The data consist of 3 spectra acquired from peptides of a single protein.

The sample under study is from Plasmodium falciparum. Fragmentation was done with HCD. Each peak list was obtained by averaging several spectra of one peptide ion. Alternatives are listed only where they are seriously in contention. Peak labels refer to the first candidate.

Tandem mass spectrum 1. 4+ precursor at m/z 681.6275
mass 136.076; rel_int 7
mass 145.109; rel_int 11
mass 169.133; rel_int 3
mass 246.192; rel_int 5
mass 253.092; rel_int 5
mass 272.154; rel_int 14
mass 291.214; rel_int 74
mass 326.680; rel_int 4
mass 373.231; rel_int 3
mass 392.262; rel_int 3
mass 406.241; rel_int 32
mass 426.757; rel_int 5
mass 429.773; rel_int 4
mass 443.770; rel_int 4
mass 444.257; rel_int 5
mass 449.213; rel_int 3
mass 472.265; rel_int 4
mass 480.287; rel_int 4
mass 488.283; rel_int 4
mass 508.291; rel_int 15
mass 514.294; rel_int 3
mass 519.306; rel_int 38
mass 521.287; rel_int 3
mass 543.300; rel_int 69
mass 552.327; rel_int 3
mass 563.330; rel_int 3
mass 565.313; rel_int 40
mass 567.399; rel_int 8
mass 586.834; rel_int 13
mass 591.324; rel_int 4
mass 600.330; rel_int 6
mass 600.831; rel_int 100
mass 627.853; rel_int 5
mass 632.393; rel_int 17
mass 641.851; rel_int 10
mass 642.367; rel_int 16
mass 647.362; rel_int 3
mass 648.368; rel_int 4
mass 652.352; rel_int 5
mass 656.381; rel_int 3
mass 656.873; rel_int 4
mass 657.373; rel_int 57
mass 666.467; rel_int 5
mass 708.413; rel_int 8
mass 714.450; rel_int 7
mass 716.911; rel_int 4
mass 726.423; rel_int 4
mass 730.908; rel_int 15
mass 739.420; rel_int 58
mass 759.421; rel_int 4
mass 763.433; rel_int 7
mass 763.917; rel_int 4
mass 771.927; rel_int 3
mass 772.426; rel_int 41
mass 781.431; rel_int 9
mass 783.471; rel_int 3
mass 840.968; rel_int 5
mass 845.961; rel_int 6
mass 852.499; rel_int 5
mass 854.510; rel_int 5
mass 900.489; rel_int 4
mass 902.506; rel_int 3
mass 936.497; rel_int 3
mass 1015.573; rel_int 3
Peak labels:
ion	m/z
imm(Y)	136.076
tag ion	145.109
internal HD	253.092
y3²⁺	272.154
y1	291.214
y2	406.241
y6²⁺	426.757
b5²⁺	443.770
internal PVHD	449.213
b6²⁺	508.291
y3	543.300
b7²⁺	565.313
b8²⁺	600.831
y4	642.367
b9-H2O²⁺	648.368
b9²⁺	657.373
b10²⁺	730.908
y5	739.420
b11-H2O²⁺	772.426
b11²⁺	781.431
b12-H2O²⁺	845.961
y6	852.499
b13²⁺	936.497
b6	1015.573
Peptide matches:
1) [iTRAQ4plex]-NQNK[iTRAQ4plex]IENALFTFYLPVHDK[iTRAQ4plex] 0.99

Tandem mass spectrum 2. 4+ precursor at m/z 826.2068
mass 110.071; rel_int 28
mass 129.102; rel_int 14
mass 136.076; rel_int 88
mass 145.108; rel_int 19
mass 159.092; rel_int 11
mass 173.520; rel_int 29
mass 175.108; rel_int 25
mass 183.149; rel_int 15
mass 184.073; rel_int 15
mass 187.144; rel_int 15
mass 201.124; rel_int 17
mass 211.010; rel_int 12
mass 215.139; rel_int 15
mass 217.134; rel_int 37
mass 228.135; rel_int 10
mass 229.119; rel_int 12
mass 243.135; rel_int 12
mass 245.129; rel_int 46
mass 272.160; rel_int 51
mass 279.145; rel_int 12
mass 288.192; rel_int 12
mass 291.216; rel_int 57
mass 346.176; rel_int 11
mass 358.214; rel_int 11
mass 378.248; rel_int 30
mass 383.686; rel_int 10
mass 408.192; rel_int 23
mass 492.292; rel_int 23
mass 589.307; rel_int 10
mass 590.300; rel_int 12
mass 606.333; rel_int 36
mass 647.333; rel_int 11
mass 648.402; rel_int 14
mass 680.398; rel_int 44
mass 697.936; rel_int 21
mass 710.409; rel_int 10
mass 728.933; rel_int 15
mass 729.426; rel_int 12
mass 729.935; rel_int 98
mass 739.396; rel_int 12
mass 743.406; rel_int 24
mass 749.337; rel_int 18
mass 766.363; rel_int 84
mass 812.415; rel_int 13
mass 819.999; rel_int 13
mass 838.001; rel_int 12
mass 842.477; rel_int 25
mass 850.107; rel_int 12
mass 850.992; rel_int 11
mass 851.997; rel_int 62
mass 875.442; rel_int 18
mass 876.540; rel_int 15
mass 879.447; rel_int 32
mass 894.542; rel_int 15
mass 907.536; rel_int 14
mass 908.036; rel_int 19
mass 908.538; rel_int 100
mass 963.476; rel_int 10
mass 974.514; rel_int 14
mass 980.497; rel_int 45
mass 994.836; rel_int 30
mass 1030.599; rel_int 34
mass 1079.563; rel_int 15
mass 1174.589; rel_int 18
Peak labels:
ion	m/z
imm(Y)	136.076
tag ion	145.108
internal TL-CO	187.144
internal VT	201.124
internal TL	215.139
internal PF-CO	217.134
internal NL	228.135
internal LD	229.119
internal PF	245.129
y1	291.216
internal PFL	358.214
y2	378.248
y5²⁺	383.686
internal PFY	408.192
y3	492.292
y4-NH3	589.307
y4	606.333
b4	647.333
b9²⁺	680.398
b10²⁺	729.935
y5-NH3	749.337
y5	766.363
b12²⁺	851.997
b6	875.442
y6	879.447
b13²⁺	908.538
y7-NH3	963.476
b7	974.514
y7	980.497
b15²⁺	1030.599
y8	1079.563
Peptide matches:
1) [iTRAQ4plex]-M[Oxidation]LQNLDVIK[iTRAQ4plex]VPFLPFYVTLC[Carbamidomethyl]NNSK[iTRAQ4plex] 0.99

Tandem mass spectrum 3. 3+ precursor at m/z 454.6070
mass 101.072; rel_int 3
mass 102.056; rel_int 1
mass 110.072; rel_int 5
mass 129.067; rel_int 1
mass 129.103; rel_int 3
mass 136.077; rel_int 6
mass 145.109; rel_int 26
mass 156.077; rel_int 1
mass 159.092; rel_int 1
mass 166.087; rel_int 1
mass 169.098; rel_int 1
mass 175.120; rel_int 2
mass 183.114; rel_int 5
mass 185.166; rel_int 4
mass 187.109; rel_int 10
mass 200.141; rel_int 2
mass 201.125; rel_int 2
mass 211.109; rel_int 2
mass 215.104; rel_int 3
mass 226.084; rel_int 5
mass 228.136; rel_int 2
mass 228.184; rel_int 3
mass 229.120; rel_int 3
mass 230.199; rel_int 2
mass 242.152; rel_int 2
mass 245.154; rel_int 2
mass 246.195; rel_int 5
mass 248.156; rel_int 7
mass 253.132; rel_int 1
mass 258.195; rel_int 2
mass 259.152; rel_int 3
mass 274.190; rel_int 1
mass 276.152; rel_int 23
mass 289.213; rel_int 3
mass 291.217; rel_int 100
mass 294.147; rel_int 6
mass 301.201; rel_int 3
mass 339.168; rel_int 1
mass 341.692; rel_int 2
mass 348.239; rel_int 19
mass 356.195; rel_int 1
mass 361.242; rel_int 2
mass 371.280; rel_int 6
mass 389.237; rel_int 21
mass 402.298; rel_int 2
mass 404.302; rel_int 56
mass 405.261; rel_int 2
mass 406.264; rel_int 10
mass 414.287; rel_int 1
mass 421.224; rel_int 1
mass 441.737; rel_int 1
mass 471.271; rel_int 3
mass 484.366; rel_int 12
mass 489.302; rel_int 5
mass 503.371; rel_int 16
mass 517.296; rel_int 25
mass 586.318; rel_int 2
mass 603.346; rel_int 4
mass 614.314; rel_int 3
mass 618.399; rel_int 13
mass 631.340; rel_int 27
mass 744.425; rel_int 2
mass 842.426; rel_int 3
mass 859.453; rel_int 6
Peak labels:
ion	m/z
imm(Q)	101.072
tag ion	145.109
internal DV-CO	187.109
internal NL-CO	200.141
internal LD-CO	201.125
internal DV	215.104
internal NL	228.136
internal LD	229.120
internal LQ	242.152
a1	248.156
y1-NH3	274.190
b1	276.152
y1	291.217
internal LQN	356.195
a2	361.242
b2	389.237
y2	404.302
a3	489.302
y3	503.371
b3	517.296
a4	603.346
b4-NH3	614.314
y4	618.399
b4	631.340
b5	744.425
b6-NH3	842.426
b6	859.453
Peptide matches:
1) [iTRAQ4plex]-MLQNLDVIK[iTRAQ4plex] 0.99

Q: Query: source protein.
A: Plasmepsin II (PMII, Q8I6V3).

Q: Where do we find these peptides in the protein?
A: NQNKIENALFTFYLPVHDK (269-287), MLQNLDVIK (354-362), MLQNLDVIKVPFLPFYVTLCNNSK (354-377).

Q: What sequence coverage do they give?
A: Coverage by residue: 43 of 453 (9%).